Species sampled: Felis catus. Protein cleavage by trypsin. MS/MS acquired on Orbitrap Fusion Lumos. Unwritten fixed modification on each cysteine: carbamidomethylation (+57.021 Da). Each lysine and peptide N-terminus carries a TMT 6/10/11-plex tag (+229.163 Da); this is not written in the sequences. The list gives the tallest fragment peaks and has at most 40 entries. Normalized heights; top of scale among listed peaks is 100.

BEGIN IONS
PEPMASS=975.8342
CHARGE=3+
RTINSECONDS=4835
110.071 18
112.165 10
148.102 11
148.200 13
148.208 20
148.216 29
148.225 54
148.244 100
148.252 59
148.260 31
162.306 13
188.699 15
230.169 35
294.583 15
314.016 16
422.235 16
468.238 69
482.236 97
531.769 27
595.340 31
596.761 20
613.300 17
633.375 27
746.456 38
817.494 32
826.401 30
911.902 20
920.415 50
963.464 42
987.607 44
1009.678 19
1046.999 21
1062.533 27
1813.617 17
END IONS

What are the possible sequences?
1) HIDCAHVYQNENEVGLAIQEK, probability 99%

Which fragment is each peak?
b6^2+: 482.236
b13^2+: 920.415
y7: 987.607
b6: 963.464
y4: 746.456
tag ion: 230.169
y5: 817.494
b3: 595.340
b5: 826.401
b7^2+: 531.769
b7: 1062.533
y3: 633.375
b13-NH3^2+: 911.902
immonium H: 110.071
b8^2+: 613.300